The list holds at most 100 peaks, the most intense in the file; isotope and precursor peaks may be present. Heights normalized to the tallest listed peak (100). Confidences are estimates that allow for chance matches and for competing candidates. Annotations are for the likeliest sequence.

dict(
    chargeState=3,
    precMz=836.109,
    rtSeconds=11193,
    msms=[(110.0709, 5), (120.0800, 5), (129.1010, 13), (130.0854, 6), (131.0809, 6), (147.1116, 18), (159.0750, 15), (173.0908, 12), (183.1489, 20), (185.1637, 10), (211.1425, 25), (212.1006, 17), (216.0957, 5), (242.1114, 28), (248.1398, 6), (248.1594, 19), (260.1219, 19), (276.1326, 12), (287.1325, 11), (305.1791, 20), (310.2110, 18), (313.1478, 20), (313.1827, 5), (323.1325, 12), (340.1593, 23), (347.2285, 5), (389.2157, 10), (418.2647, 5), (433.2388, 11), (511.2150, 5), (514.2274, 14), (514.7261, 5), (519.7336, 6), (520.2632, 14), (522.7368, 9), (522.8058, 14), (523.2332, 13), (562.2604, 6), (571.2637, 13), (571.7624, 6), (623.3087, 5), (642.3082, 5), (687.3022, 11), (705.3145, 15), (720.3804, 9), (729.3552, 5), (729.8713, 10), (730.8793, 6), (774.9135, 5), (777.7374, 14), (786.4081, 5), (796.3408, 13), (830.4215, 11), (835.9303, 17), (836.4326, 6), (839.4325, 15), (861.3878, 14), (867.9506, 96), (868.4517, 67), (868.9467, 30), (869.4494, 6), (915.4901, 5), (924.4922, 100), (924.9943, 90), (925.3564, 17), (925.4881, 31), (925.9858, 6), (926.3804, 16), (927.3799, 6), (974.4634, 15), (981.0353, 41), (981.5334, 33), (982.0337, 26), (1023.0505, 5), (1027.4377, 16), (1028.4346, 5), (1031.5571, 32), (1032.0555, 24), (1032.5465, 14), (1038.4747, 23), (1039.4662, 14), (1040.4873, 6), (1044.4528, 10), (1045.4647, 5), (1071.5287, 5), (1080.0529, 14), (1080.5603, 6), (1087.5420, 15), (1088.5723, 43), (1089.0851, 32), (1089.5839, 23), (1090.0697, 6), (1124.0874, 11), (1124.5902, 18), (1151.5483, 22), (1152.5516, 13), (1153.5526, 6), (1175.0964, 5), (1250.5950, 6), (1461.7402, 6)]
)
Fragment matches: y1 at 147.1116 | y2 at 248.1594 | y3 at 347.2285 | y4 at 418.2647 | y10++ at 522.8058 | y14++ at 774.9135 | y15++ at 839.4325 | y16++ at 867.9506 | y17++ at 924.4922 | y18++ at 981.0353 | y19++ at 1031.5571 | y20++ at 1088.5723 | y21++ at 1124.0874 | b2 at 159.0750 | b3 at 260.1219 | b11 at 1087.5420 | y1-H2O at 129.1010 | y1-NH3 at 130.0854 | y17-H2O++ at 915.4901 | y19-NH3++ at 1023.0505 | y20-NH3++ at 1080.0529 | b3-H2O at 242.1114 | b4-H2O at 313.1478 | b7-NH3 at 642.3082 | b21-H2O++ at 1071.5287 | a2 at 131.0809 | precursor-NH3+++ at 830.4215 | int(AT) at 173.0908 | int(NT) at 216.0957 | int(TAN) at 287.1325 | imm(F) at 120.0800 | y16++ 13C at 868.4517 | y16++ 13C2 at 868.9467 | y16++ 13C3 at 869.4494 | y17++ 13C at 924.9943 | y17++ 13C2 at 925.4881 | y17++ 13C3 at 925.9858 | y18++ 13C at 981.5334 | y18++ 13C2 at 982.0337 | y19++ 13C at 1032.0555 | y20-NH3++ 13C at 1080.5603 | y21++ 13C at 1124.5902
Suggested sequence: SATANTILGEEIFDSRIAAQAVTK - confident, 99%
Formula: C108H180N30O38; Calculated mass: 2505.3075 Da; Bond coverage: 15 of 23; Species: Homo sapiens; Order taken from the database: S1-A2, I12-D14, S15-Q20
Probable second peptide in the scan: QFIDSNPNQPLVILEM(ox)ESGASAK, 3+, precursor 835.41. Ions: b2 at 276.1326 | y3 at 305.1791 | b3 at 389.2157 | y5 at 433.2388 | b6 at 705.3145 | y8 at 796.3408 | y10 at 1038.4747 | y11 at 1151.5483

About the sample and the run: The origin of the sample is Homo sapiens. Cleaved with trypsin. These are HCD spectra.